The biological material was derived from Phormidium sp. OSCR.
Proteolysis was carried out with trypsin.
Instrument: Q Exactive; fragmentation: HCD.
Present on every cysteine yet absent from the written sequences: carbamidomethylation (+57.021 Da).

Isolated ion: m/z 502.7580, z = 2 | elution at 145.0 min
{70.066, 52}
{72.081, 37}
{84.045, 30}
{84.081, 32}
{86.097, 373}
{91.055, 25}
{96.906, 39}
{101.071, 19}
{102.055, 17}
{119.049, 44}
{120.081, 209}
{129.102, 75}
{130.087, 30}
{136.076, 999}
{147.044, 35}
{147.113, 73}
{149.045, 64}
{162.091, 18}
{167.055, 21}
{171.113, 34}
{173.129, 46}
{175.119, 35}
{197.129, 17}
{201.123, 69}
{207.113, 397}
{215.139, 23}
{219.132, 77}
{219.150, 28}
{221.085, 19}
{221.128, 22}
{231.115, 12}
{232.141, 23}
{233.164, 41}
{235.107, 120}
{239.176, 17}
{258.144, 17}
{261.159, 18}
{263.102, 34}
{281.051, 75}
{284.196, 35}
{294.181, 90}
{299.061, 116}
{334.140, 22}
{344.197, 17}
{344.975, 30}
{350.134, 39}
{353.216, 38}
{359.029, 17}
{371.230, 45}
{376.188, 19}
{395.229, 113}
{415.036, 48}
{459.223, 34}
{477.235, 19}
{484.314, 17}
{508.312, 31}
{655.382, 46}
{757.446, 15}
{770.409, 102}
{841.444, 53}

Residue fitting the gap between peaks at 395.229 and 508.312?
The peaks are 113.083 apart, matching leucine or isoleucine (L/I) with residue mass 113.084.

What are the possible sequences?
1. YADFLTFK (0.99)

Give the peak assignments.
immonium K-17: 84.081
immonium L/I: 86.097
immonium F: 120.081
y1-18: 129.102
y1-17: 130.087
immonium Y: 136.076
y1: 147.113
internal-LT-18: 197.129
a2: 207.113
internal-LT: 215.139
internal-FL-28: 233.164
b2: 235.107
internal-FL: 261.159
internal-DF: 263.102
y2: 294.181
internal-ADF: 334.140
b3: 350.134
internal-DFL: 376.188
y3: 395.229
internal-DFLT: 477.235
y4: 508.312
y5: 655.382
y6: 770.409
y7: 841.444

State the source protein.
Photosystem I P700 chlorophyll a apoprotein A1 (psaA, K9VEN8, Phormidium nigroviride), residues 284 to 291.

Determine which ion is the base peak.
The peak at m/z 136.076 is immonium Y: the immonium ion of tyrosine.